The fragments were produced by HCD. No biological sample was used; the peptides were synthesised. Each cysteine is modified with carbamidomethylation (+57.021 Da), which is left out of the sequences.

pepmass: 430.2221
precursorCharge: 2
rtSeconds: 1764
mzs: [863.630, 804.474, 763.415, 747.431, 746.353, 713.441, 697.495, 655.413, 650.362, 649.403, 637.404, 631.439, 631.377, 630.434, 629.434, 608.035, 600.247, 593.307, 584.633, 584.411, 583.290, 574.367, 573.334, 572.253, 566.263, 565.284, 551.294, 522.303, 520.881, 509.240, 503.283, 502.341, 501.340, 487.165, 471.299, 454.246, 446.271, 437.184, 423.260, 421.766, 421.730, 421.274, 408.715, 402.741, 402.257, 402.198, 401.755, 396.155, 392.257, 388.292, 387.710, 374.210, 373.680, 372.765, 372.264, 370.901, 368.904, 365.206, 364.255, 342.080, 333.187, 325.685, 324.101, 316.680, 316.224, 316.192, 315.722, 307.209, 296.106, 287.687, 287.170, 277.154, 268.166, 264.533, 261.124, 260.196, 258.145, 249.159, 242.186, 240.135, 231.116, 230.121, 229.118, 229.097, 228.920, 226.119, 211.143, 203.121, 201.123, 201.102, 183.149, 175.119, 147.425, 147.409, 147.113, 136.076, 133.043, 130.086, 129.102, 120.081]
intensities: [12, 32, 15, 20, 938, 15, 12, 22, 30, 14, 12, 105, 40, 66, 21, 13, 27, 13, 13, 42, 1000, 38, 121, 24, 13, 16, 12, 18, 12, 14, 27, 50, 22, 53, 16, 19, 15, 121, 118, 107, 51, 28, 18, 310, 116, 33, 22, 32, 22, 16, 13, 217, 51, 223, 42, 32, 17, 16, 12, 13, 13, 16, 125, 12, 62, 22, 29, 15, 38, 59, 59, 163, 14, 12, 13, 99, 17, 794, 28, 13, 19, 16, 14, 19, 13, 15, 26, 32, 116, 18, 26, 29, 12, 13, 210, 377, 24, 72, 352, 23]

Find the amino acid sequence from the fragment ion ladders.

Since the precursor at m/z 430.2221 has charge 2+, its neutral mass is 858.430 Da.

y series from the C-terminal end, starting value H2O + H+ (19.018):
y1 147.113: +128.095 = K
y2 260.196: +113.083 = L/I
y3 423.260: +163.064 = Y
y4 583.290: +160.030 = C(+57.02)
y5 746.353: +163.063 = Y
The last y ion falls 113.08 short of MH+, which corresponds to L/I

b ladder (N-terminus first), start = proton (1.007):
b2 277.154: +276.147 = a gap consistent with L/I + Y
b3 437.184: +160.030 = C(+57.02)
b4 600.247: +163.063 = Y
From the final b ion to the full peptide (MH+, water subtracted): 241.18 = a gap consistent with K + L/I

This spectrum was matched to LYCYLK, which has a computed mass of 858.431 Da. These steps cannot tell L from I.

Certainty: 98%
Fragment ions: {"583.290": "y4", "746.353": "y5", "249.159": "a2", "136.076": "Y immonium", "129.102": "y1-H2O", "147.113": "y1", "277.154": "b2", "324.101": "int YC", "437.184": "b3", "423.260": "y3", "260.196": "y2", "130.086": "y1-NH3", "487.165": "int YCY", "373.680": "y5²⁺", "296.106": "int YC-CO", "242.186": "y2-H2O", "600.247": "b4", "572.253": "a4", "133.043": "C(cam) immonium", "566.263": "y4-NH3"}